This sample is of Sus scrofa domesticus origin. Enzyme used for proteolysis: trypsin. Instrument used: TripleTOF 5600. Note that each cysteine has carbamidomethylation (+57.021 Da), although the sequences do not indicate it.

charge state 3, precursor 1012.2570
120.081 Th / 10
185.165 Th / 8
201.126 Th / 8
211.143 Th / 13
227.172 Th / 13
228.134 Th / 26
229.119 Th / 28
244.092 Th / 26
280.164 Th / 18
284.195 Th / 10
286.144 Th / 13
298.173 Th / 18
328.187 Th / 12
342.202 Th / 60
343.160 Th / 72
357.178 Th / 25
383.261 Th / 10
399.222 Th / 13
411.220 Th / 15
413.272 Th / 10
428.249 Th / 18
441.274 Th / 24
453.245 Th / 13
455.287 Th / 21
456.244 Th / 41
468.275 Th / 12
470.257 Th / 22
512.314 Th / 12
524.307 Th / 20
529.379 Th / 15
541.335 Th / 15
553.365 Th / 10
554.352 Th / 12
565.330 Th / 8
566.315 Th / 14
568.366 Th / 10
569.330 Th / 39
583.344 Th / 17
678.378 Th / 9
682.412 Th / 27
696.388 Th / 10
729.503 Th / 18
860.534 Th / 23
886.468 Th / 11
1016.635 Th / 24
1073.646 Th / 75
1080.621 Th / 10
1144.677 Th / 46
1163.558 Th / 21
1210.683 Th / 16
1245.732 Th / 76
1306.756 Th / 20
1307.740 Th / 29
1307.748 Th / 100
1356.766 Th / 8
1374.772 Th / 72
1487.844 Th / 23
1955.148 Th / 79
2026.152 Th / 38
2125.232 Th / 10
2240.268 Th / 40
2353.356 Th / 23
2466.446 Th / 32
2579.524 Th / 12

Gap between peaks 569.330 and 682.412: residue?
Gap: 113.082 | Match: leucine or isoleucine (L/I) | Residue mass: 113.084

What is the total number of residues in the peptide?
Length: 29 residues.

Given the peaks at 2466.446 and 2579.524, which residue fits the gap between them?
Gap 113.078: leucine or isoleucine (L/I), residue mass 113.084.

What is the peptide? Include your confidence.
VQDLLLLDVAPLSLGLETAGGVMTVLIKR
Estimated probability: 0.99

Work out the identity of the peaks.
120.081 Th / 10 ?
185.165 Th / 8 ?
201.126 Th / 8 ?
211.143 Th / 13 PL internal
227.172 Th / 13 ?
228.134 Th / 26 b2
229.119 Th / 28 DL internal
244.092 Th / 26 QD internal
280.164 Th / 18 PLS-H2O internal
284.195 Th / 10 LGL internal
286.144 Th / 13 ?
298.173 Th / 18 PLS internal
328.187 Th / 12 LDV internal
342.202 Th / 60 DLL internal
343.160 Th / 72 b3
357.178 Th / 25 QDL internal
383.261 Th / 10 ?
399.222 Th / 13 LDVA internal
411.220 Th / 15 ?
413.272 Th / 10 ?
428.249 Th / 18 a4
441.274 Th / 24 ?
453.245 Th / 13 ?
455.287 Th / 21 DLLL internal
456.244 Th / 41 b4
468.275 Th / 12 ?
470.257 Th / 22 QDLL internal
512.314 Th / 12 ?
524.307 Th / 20 ?
529.379 Th / 15 y4
541.335 Th / 15 a5
553.365 Th / 10 ?
554.352 Th / 12 ?
565.330 Th / 8 ?
566.315 Th / 14 ?
568.366 Th / 10 ?
569.330 Th / 39 b5
583.344 Th / 17 ?
678.378 Th / 9 ?
682.412 Th / 27 b6
696.388 Th / 10 ?
729.503 Th / 18 y6
860.534 Th / 23 y7
886.468 Th / 11 ?
1016.635 Th / 24 y9
1073.646 Th / 75 y10
1080.621 Th / 10 b10
1144.677 Th / 46 y11
1163.558 Th / 21 ?
1210.683 Th / 16 ?
1245.732 Th / 76 y12
1306.756 Th / 20 ?
1307.740 Th / 29 ?
1307.748 Th / 100 ?
1356.766 Th / 8 y13-H2O
1374.772 Th / 72 y13
1487.844 Th / 23 y14
1955.148 Th / 79 y19
2026.152 Th / 38 y20
2125.232 Th / 10 y21
2240.268 Th / 40 y22
2353.356 Th / 23 y23
2466.446 Th / 32 y24
2579.524 Th / 12 y25

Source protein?
Heat shock 70 kDa protein 1-like (HSPA1L, A5A8V7), residues 390 to 418; the same sequence is also encoded elsewhere (other genes: 2).

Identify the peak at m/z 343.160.
The signal at m/z 343.160 is annotated b3: the first 3 residues (VQD), charge 1+.

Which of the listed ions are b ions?
b2, b3, b4, b5, b6 and b10.

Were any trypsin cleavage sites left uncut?
1, on the C-terminal side of K28.